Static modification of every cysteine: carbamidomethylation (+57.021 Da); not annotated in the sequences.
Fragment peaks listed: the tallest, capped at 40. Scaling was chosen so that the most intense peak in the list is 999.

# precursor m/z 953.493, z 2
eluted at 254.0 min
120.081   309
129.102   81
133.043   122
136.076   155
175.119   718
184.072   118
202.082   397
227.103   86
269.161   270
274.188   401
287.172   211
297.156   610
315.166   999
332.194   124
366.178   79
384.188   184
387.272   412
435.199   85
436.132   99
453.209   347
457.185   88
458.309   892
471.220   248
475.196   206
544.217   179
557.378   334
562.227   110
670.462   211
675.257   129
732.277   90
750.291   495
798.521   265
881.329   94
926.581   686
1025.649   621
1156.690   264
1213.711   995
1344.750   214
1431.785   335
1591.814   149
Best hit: (+43.01)-GTLCSMGMVQQLVALVR
Est. probability: 99%
Alternatives: none
Share of listed intensity explained: 84%
Cleavages seen: 15 of 16
Protein match: Hsp70-binding protein 1 (HSPBP1, Q9NZL4)
Organism: Homo sapiens
Precursor neutral mass: 1904.971 Da
Order taken from the database: G1-T2
Peaks accounted for:
133.043	immonium C(cam)
175.119	y1
184.072	b2-H2O
202.082	b2
274.188	y2
287.172	a3
297.156	b3-H2O
315.166	b3
387.272	y3
436.132	internal-CSMG
457.185	b4-H2O
458.309	y4
475.196	b4
544.217	b5-H2O
557.378	y5
562.227	b5
670.462	y6
675.257	b6-H2O
732.277	b7-H2O
750.291	b7
798.521	y7
881.329	b8
926.581	y8
1025.649	y9
1156.690	y10
1213.711	y11
1344.750	y12
1431.785	y13
1591.814	y14

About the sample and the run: Organism: Homo sapiens. Experimental condition: material: cell line; strain: SNU119. Protease: trypsin. Note that fragmentation was by HCD.